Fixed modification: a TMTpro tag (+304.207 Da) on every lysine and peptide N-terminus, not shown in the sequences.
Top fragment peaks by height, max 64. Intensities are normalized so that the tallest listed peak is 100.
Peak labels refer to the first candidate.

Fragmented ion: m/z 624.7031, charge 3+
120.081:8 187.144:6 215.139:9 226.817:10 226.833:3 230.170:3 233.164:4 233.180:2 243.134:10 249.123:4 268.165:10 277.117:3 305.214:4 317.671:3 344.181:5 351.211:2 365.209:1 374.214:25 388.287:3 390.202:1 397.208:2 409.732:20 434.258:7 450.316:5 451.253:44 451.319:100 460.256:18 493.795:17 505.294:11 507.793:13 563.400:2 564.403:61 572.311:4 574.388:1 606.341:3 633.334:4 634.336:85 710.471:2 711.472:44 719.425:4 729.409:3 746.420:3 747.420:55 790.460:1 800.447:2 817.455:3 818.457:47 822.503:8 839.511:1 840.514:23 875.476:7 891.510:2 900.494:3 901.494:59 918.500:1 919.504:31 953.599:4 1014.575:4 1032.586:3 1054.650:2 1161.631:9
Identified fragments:
451.319 → y1
564.403 → y2
711.472 → y3
840.514 → y4
953.599 → y5
1054.650 → y6
434.258 → b1
505.294 → b2
634.336 → b3
747.420 → b4
818.457 → b5
919.504 → b6
1032.586 → b7
1161.631 → b8
822.503 → y4-H2O
729.409 → b4-H2O
800.447 → b5-H2O
901.494 → b6-H2O
1014.575 → b7-H2O
606.341 → a3
719.425 → a4
790.460 → a5
891.510 → a6
187.144 → int TL-CO
215.139 → int TL
243.134 → int EL
249.123 → int EF-CO
277.117 → int EF
344.181 → int TLE
390.202 → int LEF
120.081 → Imm-F
305.214 → whole tag
Best hit: EAELATLEFLK
P(correct): 99%
Mods: only the fixed ones
Chemical formula: C74[13C]14H144N14[15N]4O25
Calculated mass: 1871.0901 Da
Explained intensity: 74%
Cleavages seen: 10 of 10
Neutral mass: 1871.087 Da
Order not fixed by the main ion series: none

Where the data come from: Protein cleavage by trypsin. These spectra were measured on Orbitrap Fusion Lumos.